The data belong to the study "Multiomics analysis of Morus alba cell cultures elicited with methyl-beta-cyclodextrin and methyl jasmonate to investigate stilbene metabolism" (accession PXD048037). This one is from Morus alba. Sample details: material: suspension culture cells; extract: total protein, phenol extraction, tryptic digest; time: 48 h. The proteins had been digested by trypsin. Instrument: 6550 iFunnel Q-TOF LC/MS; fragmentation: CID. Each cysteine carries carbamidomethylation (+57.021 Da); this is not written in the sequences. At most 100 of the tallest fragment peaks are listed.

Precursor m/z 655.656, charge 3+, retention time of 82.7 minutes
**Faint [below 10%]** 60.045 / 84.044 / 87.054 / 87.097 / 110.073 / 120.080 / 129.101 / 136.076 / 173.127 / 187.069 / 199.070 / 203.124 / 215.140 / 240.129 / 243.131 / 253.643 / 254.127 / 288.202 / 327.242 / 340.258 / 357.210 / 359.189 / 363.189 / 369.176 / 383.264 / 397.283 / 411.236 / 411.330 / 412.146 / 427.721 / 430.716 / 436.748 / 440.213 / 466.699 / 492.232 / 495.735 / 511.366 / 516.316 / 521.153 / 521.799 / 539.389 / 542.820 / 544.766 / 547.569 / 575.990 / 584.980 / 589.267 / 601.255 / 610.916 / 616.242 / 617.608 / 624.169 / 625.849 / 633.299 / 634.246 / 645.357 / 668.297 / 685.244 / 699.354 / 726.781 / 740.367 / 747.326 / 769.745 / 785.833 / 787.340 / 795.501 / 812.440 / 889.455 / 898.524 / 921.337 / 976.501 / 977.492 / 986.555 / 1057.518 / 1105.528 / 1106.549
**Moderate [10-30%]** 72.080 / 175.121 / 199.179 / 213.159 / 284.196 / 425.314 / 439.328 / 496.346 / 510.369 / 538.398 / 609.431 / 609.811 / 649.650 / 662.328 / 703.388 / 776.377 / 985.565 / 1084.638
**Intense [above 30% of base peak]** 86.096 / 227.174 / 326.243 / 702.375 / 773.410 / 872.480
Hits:
- SCDASLLLESLNGIESEK, probability 99%
Calculated mass: 1963.9408 Da | Protein match: Peroxidase (L484_024421, W9SLL6) | Residues: 77-94 | Measured neutral mass: 1963.946 Da
Fragment annotation:
a1 60.045
Imm-E-H2O 84.044
Imm-L/I 86.096
Imm-N 87.054
y1-H2O 129.101
internal LLL 340.258
y3 363.189
y4 492.232
b5 521.153
y10-NH3 2+ 544.766
y11 2+ 609.811
b6-H2O 616.242
b6 634.246
parent-H2O 3+ 649.650
y6 662.328
b7 747.326
y7 776.377
y8 889.455
y9 976.501
y10 1105.528
Probably mixed in: ILVLVAGEDILR [z=2] - b2 227.174, y2 288.202, b3 326.243, b4 439.328, b6 609.431, y5 645.357, y6 702.375, y7 773.410, y8 872.480, y9 985.565